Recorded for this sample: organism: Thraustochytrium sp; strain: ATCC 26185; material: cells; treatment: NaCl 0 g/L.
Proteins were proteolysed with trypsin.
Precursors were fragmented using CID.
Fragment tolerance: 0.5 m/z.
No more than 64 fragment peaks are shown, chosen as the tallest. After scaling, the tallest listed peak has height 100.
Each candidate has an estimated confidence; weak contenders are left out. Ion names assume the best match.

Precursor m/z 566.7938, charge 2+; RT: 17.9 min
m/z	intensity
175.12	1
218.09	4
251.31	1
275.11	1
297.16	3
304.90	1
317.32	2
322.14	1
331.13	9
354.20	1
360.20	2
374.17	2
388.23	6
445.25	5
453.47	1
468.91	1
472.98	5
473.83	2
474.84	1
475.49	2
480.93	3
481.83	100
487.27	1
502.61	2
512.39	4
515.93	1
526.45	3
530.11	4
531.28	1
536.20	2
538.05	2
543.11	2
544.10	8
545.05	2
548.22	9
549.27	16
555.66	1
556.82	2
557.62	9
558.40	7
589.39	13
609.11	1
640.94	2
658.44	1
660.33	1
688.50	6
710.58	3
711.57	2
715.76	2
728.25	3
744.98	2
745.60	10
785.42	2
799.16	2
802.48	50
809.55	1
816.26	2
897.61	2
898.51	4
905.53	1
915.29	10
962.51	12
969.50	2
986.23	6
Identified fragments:
218.09,y2
317.32,y3
475.49,y5
589.39,y6
688.50,y7
745.60,y8
802.48,y9
962.51,y10
481.83,y10²⁺
331.13,b3
445.25,b5
544.10,b6
816.26,b9
915.29,b10
526.45,b6-H2O
897.61,b10-H2O
898.51,b10-NH3
557.62,parent-H2O²⁺
545.05,b6 M+1
Best match: GLC[Carbamidomethyl]GGVNSAVAK
Posterior probability: 0.99
Alternatives: n/a
Elemental formula: C46H81N15O16S
Precursor mass error: +2.1 ppm
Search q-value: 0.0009
Measured neutral mass: 1131.573 Da